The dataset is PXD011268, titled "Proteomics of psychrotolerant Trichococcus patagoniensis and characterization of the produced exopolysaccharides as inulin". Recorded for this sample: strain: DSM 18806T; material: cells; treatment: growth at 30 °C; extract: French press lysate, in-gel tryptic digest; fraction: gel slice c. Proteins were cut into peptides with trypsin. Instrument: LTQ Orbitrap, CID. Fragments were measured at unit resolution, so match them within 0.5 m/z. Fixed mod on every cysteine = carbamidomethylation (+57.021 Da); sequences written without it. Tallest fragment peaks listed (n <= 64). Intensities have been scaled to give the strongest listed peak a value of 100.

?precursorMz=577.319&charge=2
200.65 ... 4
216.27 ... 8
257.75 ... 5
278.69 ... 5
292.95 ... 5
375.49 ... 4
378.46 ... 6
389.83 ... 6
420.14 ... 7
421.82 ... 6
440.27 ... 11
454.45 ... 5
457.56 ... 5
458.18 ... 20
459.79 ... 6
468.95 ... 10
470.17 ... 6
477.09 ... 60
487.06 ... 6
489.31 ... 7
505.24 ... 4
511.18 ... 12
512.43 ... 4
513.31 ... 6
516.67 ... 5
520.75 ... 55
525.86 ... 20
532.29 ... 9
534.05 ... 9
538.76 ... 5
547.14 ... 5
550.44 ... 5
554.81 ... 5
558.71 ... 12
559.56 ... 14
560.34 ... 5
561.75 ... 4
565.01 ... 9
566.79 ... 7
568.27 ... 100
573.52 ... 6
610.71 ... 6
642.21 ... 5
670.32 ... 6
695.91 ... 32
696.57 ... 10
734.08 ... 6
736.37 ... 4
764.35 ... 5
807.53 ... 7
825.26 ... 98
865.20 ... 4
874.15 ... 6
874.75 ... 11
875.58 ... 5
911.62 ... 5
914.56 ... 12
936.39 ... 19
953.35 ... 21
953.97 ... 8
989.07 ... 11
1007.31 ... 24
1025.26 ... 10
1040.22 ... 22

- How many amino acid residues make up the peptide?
  10 residues long.

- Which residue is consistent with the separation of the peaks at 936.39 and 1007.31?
  With a residue mass of 71.04, alanine (A) matches the gap of 70.92.

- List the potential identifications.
  LSKEIYMAAK (99%)

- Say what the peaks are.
  y4 (420.14); b4-H2O (440.27); b4 (458.18); y8^2+ (477.09); y9^2+ (520.75); parent-H2O^2+ (568.27); y6 (695.91); y7 (825.26); b7 (865.20); b8 (936.39); y8 (953.35); b9 (1007.31); y9 (1040.22)

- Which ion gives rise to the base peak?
  m/z 568.27 represents parent-H2O^2+, namely the whole peptide after loss of water.